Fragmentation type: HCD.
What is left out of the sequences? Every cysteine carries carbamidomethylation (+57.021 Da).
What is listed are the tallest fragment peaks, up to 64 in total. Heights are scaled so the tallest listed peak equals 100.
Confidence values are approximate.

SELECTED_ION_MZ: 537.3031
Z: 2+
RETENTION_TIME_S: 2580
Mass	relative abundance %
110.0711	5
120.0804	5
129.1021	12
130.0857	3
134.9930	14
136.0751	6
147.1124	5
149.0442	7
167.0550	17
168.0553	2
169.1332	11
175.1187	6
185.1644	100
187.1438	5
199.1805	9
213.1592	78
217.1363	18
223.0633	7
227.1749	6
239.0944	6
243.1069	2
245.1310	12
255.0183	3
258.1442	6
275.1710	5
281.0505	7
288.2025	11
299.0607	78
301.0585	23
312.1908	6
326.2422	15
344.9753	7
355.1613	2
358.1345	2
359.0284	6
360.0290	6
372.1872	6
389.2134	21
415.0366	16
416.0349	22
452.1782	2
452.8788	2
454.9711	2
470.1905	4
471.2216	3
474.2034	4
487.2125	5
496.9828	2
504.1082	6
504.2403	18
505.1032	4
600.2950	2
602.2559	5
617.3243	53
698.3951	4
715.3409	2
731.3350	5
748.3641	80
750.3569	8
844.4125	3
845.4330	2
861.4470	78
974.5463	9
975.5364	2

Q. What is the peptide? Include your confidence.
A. VLIMLDNQK (prob. 0.99)

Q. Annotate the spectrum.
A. y(1)-H2O at 129.1021, y(1)-NH3 at 130.0857, y(1) at 147.1124, a(2) at 185.1644, internal LI-CO at 199.1805, b(2) at 213.1592, internal IM-CO at 217.1363, internal LI at 227.1749, internal NQ at 243.1069, internal IM at 245.1310, y(2)-NH3 at 258.1442, y(2) at 275.1710, b(3) at 326.2422, internal DNQ at 358.1345, y(3)-NH3 at 372.1872, y(3) at 389.2134, internal LDNQ at 471.2216, internal MLDN at 474.2034, y(4)-NH3 at 487.2125, y(4) at 504.2403, y(5)-NH3 at 600.2950, y(5) at 617.3243, y(6)-NH3 at 731.3350, y(6) at 748.3641, y(7) at 861.4470

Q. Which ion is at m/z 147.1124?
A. That peak, m/z 147.1124, is y(1): the last residue (K), charge 1+.

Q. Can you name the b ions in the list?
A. b2 and b3.